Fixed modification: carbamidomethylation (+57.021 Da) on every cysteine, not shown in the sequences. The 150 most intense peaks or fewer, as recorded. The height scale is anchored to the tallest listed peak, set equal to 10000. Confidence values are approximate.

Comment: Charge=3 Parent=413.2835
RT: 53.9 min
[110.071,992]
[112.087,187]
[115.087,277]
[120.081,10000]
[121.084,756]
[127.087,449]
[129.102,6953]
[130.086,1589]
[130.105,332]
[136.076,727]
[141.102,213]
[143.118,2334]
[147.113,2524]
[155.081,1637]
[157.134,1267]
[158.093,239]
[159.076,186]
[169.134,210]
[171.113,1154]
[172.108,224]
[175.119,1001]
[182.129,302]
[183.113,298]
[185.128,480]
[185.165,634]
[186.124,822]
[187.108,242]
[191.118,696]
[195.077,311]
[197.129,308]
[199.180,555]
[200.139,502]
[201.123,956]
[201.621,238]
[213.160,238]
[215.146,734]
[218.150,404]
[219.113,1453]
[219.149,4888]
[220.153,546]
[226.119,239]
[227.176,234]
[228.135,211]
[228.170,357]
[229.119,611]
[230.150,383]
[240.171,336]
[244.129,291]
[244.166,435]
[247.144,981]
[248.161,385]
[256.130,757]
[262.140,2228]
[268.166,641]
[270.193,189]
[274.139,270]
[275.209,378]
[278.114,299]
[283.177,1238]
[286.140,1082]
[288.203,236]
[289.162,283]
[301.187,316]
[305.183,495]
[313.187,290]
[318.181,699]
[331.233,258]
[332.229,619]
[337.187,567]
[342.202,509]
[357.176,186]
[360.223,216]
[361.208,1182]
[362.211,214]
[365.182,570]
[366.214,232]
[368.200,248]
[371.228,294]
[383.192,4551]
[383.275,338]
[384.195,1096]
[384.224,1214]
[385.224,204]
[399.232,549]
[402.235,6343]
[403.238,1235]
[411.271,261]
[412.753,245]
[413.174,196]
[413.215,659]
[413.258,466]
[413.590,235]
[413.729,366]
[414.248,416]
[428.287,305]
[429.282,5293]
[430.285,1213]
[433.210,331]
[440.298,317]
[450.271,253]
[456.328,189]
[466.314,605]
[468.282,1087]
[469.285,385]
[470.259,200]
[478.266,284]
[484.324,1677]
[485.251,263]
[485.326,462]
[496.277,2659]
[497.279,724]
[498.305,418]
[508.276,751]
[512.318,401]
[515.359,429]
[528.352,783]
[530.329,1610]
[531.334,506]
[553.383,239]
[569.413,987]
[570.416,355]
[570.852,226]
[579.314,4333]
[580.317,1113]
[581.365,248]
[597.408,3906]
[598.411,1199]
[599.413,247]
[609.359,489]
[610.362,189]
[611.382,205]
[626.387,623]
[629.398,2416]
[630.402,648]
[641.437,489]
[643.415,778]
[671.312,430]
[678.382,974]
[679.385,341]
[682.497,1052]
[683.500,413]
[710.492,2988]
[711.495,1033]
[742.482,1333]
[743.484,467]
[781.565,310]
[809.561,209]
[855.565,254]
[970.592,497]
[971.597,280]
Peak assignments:
y1 +K 147.113
y2 +K 275.209
y3 +G 332.229
y4 +P 429.282
y4++ 215.146
y5 +V 528.352
y6 +L 641.437
y8 +TI 855.565
y8++ 428.287
b2 +RL 270.193
b3 +L 383.275
b4 +T 484.324
b5 +I 597.408
b6 +L 710.492
b7 +V 809.561
y1-H2O 129.102
y1-NH3 130.086
y4-H2O 411.271
b2-NH3++ 127.087
b4-H2O 466.314
a4 456.328
a5 569.413
a6 682.497
a7 781.565
imm. R-NH3 112.087
y1-H2O iso1 130.105
y4 iso1 430.285
b4 iso1 485.326
a5 iso1 570.416
b5 iso1 598.411
b5 iso2 599.413
a6 iso1 683.500
b6 iso1 711.495
Leading candidate: RLLTILVPGKK
Chance of being right: 99%
Mods: none
Matched intensity: 28%
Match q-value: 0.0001
Neutral mass: 1236.829 Da

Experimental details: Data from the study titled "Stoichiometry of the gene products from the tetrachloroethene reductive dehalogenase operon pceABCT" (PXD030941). Sample organism: Dehalobacter restrictus. The enzyme used for digestion was trypsin. MS instrument: Orbitrap Exploris 480 | fragmentation: HCD.